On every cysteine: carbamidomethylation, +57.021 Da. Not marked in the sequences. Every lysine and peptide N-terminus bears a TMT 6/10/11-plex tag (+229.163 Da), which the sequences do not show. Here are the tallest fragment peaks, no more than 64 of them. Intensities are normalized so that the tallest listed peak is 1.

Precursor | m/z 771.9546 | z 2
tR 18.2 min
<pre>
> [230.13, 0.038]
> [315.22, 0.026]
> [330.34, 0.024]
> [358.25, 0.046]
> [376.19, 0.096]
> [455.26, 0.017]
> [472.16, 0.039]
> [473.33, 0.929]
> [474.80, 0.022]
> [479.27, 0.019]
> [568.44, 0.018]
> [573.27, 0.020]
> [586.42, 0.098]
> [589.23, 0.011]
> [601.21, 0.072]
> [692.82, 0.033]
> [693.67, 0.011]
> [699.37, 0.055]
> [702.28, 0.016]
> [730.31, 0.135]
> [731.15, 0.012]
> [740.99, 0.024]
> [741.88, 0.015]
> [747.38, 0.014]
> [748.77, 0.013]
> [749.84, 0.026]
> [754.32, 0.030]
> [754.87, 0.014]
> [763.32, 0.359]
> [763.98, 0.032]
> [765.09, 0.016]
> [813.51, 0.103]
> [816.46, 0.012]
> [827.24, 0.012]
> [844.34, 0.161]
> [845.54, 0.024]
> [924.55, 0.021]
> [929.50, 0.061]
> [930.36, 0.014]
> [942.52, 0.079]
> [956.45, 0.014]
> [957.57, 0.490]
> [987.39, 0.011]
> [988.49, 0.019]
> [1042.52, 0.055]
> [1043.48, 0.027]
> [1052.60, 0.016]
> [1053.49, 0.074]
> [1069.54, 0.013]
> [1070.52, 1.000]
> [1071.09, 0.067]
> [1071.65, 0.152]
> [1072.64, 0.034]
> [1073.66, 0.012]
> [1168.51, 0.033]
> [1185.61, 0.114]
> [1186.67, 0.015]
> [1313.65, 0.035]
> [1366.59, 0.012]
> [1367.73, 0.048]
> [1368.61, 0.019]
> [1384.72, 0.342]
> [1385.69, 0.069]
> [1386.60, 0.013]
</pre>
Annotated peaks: 376.19 is y1, 473.33 is y2, 586.42 is y3, 699.37 is y4, 813.51 is y5, 942.52 is y6, 1185.61 is y8, 472.16 is b2, 601.21 is b3, 730.31 is b4, 844.34 is b5, 957.57 is b6, 1070.52 is b7, 924.55 is y6-H2O, 1168.51 is y8-NH3, 330.34 is a1, 573.27 is a3, 929.50 is a6, 1042.52 is a7, 763.32 is parent-H2O++, 731.15 is b4 13C, 1186.67 is y8 13C
First choice: QNEENLLPK (99%)
Formula: C62[13C]8H117N15[15N]2O21
Theoretical neutral mass: 1541.8819 Da
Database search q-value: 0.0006
Protein match: Uronate isomerase (uxaC, Q8XAI7)
Species: Escherichia coli
Observed mass: 1541.895 Da

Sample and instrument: Origin (species): Escherichia coli. Experimental condition: strain: DH5-alpha; material: cell lysate digest; medium: LB broth. Peptides were produced with trypsin as the protease. Instrument used: Orbitrap Fusion. Fragmentation used: CID. Fragment masses are of low resolution, good to about 0.5 m/z.